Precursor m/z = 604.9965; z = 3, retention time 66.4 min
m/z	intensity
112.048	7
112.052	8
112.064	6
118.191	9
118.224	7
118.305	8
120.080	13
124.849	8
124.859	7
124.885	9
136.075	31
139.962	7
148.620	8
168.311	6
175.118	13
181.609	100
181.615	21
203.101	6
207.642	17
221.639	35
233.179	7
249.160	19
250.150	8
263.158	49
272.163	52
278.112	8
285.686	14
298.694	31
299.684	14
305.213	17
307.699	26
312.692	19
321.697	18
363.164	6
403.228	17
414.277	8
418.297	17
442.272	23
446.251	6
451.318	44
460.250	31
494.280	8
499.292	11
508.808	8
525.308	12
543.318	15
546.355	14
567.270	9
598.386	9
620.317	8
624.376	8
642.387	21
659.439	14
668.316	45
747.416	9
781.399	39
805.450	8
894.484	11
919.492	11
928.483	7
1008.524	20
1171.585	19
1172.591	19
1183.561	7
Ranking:
1. (tmtpro)-HTVYNIITNFMR | 0.99
Elemental formula: C76[13C]7H130N20[15N]2O21S
Theoretical neutral mass: 1811.9677 Da
Precursor error: -0.0 ppm
Species: Homo sapiens
Neutral mass: 1811.968 Da
Explained peaks:
* 120.080 = Imm-F
* 136.075 = Imm-Y
* 175.118 = y1
* 221.639 = b1(2+)
* 263.158 = b2-H2O(2+)
* 272.163 = b2(2+)
* 278.112 = internal-YN
* 305.213 = cleaved tag
* 312.692 = b3-H2O(2+)
* 321.697 = b3(2+)
* 363.164 = internal-TNF
* 403.228 = b4(2+)
* 414.277 = a1
* 442.272 = b1
* 460.250 = b5(2+)
* 525.308 = b2-H2O
* 543.318 = b2
* 567.270 = y4
* 624.376 = b3-H2O
* 642.387 = b3
* 668.316 = y5
* 781.399 = y6
* 805.450 = b4
* 894.484 = y7
* 919.492 = b5
* 1008.524 = y8
* 1171.585 = y9
* 1172.591 = y9 iso1

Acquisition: The sample derives from Homo sapiens. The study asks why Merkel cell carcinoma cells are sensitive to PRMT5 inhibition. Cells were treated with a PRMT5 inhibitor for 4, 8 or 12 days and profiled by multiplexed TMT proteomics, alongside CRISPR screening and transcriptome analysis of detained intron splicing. Recorded for this sample: material: Merkel cell carcinoma cells. Proteolytic enzyme: trypsin. The measurements used Orbitrap Eclipse as the mass spectrometer and HCD for fragmentation.